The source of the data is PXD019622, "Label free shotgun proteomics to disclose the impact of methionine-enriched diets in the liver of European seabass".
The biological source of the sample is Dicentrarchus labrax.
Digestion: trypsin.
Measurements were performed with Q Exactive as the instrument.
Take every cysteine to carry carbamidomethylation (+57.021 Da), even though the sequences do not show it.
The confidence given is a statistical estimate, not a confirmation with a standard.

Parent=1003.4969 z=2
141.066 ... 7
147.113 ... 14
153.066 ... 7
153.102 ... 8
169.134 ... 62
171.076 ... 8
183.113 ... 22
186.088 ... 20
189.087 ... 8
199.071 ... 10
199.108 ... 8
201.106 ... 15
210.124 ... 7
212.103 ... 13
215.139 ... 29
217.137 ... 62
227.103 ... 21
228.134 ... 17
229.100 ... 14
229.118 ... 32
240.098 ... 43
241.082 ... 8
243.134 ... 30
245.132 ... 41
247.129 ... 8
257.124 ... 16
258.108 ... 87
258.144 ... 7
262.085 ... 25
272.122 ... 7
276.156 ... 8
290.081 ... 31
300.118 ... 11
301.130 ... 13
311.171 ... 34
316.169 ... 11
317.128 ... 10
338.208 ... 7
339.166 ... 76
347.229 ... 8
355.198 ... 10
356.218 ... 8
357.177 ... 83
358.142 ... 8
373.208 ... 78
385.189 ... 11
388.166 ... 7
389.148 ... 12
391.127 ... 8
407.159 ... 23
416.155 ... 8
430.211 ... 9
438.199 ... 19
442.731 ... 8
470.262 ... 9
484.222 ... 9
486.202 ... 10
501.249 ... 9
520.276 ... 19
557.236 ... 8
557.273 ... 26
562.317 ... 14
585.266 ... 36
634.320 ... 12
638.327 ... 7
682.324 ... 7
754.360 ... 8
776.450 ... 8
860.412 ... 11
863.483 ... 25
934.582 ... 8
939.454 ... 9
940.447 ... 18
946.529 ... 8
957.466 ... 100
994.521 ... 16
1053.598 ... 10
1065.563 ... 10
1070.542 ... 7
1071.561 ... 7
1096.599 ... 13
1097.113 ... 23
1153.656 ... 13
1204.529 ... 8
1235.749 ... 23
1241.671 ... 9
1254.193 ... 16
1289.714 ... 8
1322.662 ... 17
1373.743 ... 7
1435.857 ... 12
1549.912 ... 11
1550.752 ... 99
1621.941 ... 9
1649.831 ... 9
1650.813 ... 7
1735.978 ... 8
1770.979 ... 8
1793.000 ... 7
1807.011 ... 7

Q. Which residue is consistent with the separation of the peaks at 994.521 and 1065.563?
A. Taking the difference yields 71.042, in agreement with alanine (A), residue mass 71.037.

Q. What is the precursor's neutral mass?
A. By the relation M = (m/z − 1.00728) × 2, M is 2004.979 Da.

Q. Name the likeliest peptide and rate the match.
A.
1. EQVVPMEQAMSTLSQSIK	0.99

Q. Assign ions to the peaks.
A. y14 at 1550.752, b2 at 258.108, b3 at 357.177, b3-H2O at 339.166, b2-H2O at 240.098, y8 at 863.483, y12 at 1322.662, y9 at 994.521, y5 at 562.317, y1 at 147.113, int(MEQ) at 389.148, int(PMEQ) at 486.202, y10 at 1065.563, y15 at 1649.831, y7 at 776.450, int(PME) at 358.142, y3 at 347.229, b2-NH3 at 241.082, int(PMEQA) at 557.236